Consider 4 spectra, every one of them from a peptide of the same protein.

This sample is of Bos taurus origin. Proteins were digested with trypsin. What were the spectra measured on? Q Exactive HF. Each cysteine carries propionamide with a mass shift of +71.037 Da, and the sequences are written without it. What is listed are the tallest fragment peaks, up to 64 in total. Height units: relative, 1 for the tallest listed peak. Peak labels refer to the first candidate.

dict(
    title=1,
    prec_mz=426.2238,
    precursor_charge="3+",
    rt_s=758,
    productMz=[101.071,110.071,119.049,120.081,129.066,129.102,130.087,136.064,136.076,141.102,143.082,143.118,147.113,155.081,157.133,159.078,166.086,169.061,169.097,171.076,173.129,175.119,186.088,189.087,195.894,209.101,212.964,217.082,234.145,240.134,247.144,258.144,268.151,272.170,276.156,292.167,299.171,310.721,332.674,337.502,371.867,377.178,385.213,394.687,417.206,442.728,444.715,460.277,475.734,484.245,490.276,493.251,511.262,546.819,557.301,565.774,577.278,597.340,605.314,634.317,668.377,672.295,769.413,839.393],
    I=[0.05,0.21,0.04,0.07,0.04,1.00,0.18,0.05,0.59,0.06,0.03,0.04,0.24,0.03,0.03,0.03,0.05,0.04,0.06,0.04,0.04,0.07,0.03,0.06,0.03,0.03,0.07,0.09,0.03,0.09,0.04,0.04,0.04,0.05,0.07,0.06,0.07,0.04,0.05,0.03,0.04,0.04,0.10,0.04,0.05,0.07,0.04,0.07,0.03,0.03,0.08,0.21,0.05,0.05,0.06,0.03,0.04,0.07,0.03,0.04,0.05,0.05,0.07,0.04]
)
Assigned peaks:
m/z 110.071: immonium H
m/z 129.102: y1-H2O
m/z 130.087: y1-NH3
m/z 136.076: immonium Y
m/z 147.113: y1
m/z 189.087: int TD-CO
m/z 217.082: int TD
m/z 258.144: y2-H2O
m/z 276.156: y2
m/z 292.167: b2
m/z 299.171: y5^2
m/z 371.867: y10^3
m/z 385.213: y7^2
m/z 442.728: y8^2
m/z 444.715: b8^2
m/z 460.277: y4
m/z 484.245: y9-H2O^2
m/z 493.251: y9^2
m/z 557.301: y10^2
m/z 565.774: b10^2
m/z 597.340: y5
m/z 668.377: y6
m/z 769.413: y7
Ranking:
1) YKTDTAHALEK (almost certain)

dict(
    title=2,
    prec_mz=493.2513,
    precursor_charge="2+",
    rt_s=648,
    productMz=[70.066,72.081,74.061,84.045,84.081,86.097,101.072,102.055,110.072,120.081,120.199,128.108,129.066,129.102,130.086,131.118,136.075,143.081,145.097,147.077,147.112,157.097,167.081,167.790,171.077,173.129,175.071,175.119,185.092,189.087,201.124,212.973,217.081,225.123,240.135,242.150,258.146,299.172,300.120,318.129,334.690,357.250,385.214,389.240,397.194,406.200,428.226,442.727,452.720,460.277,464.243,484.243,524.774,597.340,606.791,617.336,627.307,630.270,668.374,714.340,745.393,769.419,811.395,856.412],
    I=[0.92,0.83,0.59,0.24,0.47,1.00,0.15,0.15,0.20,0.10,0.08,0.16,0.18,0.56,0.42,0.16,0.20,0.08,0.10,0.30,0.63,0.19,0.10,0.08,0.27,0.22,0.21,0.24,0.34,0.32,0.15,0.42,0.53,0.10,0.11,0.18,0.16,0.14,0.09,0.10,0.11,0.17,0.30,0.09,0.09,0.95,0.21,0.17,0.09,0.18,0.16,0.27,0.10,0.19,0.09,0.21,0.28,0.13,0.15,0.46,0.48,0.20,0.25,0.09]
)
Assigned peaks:
m/z 74.061: a1
m/z 84.045: immonium E-H2O
m/z 84.081: immonium K-NH3
m/z 86.097: immonium L/I
m/z 102.055: immonium E
m/z 110.072: immonium H
m/z 129.102: y1-H2O
m/z 130.086: y1-NH3
m/z 147.112: y1
m/z 189.087: a2
m/z 217.081: b2
m/z 258.146: y2-H2O
m/z 299.172: y5^2
m/z 300.120: b3-H2O
m/z 318.129: b3
m/z 334.690: y6^2
m/z 385.214: y7^2
m/z 389.240: y3
m/z 442.727: y8^2
m/z 460.277: y4
m/z 484.243: precursor-H2O^2
m/z 597.340: y5
m/z 668.374: y6
m/z 769.419: y7
Ranking:
1) TDTAHALEK (almost certain)

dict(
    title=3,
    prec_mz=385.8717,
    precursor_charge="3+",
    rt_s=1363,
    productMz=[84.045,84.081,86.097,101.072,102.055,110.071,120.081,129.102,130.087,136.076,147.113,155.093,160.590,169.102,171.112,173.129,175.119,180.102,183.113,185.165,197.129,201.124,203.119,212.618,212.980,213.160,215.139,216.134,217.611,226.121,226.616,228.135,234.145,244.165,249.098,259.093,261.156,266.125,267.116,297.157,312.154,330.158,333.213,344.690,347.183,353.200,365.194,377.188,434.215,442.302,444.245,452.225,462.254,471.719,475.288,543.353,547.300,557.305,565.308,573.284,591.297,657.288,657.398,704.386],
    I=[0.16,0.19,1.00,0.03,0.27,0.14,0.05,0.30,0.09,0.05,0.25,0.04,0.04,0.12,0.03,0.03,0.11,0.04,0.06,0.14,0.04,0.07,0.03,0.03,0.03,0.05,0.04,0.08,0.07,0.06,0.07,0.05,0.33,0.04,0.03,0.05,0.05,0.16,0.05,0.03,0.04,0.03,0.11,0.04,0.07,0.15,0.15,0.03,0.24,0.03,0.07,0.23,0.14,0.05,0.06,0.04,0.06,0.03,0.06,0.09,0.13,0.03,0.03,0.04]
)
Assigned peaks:
m/z 84.045: immonium E-H2O
m/z 84.081: immonium K-NH3
m/z 86.097: immonium L/I
m/z 101.072: immonium Q
m/z 102.055: immonium E
m/z 110.071: immonium H
m/z 129.102: y1-H2O
m/z 130.087: y1-NH3
m/z 147.113: y1
m/z 173.129: int SL-CO
m/z 183.113: int SL-H2O
m/z 201.124: int SL
m/z 216.134: y2-H2O
m/z 217.611: b4-H2O^2
m/z 226.616: b4^2
m/z 228.135: int QV
m/z 234.145: y2
m/z 249.098: b2-NH3
m/z 259.093: int EE
m/z 266.125: b2
m/z 333.213: y3
m/z 347.183: b3-H2O
m/z 365.194: b3
m/z 434.215: b4-H2O
m/z 444.245: y4-H2O
m/z 452.225: b4
m/z 462.254: y4
m/z 547.300: b5-H2O
m/z 565.308: b5
m/z 573.284: y5-H2O
m/z 591.297: y5
m/z 704.386: y6
Ranking:
1) HQVSLEEVSK (almost certain)

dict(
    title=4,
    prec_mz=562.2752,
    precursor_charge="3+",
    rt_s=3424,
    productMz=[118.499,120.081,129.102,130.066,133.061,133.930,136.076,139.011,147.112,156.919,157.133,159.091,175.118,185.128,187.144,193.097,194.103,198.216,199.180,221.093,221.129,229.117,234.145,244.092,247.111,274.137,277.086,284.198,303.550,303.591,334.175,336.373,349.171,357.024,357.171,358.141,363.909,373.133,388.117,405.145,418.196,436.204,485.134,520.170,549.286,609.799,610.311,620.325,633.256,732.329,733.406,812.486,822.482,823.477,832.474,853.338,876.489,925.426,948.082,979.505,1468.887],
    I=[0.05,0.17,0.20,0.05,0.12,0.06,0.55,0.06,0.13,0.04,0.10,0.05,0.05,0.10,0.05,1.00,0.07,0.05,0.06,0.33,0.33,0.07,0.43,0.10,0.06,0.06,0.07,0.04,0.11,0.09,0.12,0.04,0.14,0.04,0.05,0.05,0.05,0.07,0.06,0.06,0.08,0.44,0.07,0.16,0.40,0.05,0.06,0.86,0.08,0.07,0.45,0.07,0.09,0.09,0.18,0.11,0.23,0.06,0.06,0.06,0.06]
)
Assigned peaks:
m/z 129.102: y1-H2O
m/z 136.076: immonium Y
m/z 147.112: y1
m/z 157.133: int LA-CO
m/z 185.128: int LA
m/z 193.097: a2
m/z 194.103: a2 isotope
m/z 221.093: b2
m/z 229.117: int ID
m/z 234.145: y2
m/z 244.092: int DQ
m/z 247.111: int M[+15.9949]V
m/z 277.086: int EM[+15.9949]
m/z 284.198: int VLA
m/z 334.175: b3
m/z 349.171: y3
m/z 373.133: int DQE
m/z 405.145: int QEM[+15.9949]
m/z 418.196: y4-H2O
m/z 436.204: y4
m/z 520.170: int DQEM[+15.9949]
m/z 549.286: y5
m/z 609.799: y11-H2O^2
m/z 620.325: y6
m/z 733.406: y7
m/z 832.474: y8
m/z 853.338: b7
m/z 979.505: y9
Ranking:
1) GYIDQEM[+15.9949]VLALSDSK (almost certain)

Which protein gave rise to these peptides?
Epiplakin 1 (EPPK1, A0A3Q1LMV9).